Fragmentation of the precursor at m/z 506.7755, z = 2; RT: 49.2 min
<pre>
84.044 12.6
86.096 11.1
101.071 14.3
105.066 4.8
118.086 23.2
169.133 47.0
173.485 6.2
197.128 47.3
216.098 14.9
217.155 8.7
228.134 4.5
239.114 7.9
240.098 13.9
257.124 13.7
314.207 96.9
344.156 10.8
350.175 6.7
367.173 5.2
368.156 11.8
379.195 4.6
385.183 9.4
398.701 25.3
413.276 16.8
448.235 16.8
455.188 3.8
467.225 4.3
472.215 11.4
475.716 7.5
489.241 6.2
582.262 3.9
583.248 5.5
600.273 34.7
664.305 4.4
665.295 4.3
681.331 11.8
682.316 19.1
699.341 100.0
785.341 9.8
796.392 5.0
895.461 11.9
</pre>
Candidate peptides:
* SQQQQVPVV [99%]
Monoisotopic mass: 1011.5349 Da
Error: +1.5 ppm
Bond coverage: 7 of 8
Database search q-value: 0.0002
Source protein: SNRPN upstream reading frame protein (SNURF, Q9Y675)
Location: 45-53
Residues whose order the peaks leave open: S1-Q2
Peaks accounted for:
<pre>
84.044 12.6 (immonium Q-NH3)
86.096 11.1 (none)
101.071 14.3 (immonium Q)
105.066 4.8 (none)
118.086 23.2 (y1)
169.133 47.0 (internal-VP-CO)
173.485 6.2 (none)
197.128 47.3 (internal-VP)
216.098 14.9 (b2)
217.155 8.7 (y2)
228.134 4.5 (internal-QV)
239.114 7.9 (none)
240.098 13.9 (none)
257.124 13.7 (internal-QQ)
314.207 96.9 (y3)
344.156 10.8 (b3)
350.175 6.7 (none)
367.173 5.2 (none)
368.156 11.8 (none)
379.195 4.6 (none)
385.183 9.4 (internal-QQQ)
398.701 25.3 (none)
413.276 16.8 (y4)
448.235 16.8 (none)
455.188 3.8 (b4-NH3)
467.225 4.3 (none)
472.215 11.4 (b4)
475.716 7.5 (none)
489.241 6.2 (none)
582.262 3.9 (b5-H2O)
583.248 5.5 (b5-NH3)
600.273 34.7 (b5)
664.305 4.4 (none)
665.295 4.3 (none)
681.331 11.8 (b6-H2O)
682.316 19.1 (b6-NH3)
699.341 100.0 (b6)
785.341 9.8 (none)
796.392 5.0 (b7)
895.461 11.9 (b8)
</pre>

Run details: The sample material stems from Homo sapiens. Conditions of this sample: run type: fraction series; strain: SK-N-MC expressing HLA-A*02:01; material: cells; health: Ewing sarcoma; treatment: interferon gamma; dose: 100 IU/mL; time: 24 h; extract: HLA class I peptides (bb7.2 immunoprecipitation); fraction: 2. The peptides were analyzed without enzymatic digestion. Fragment spectra were generated by HCD and measured on Orbitrap Fusion.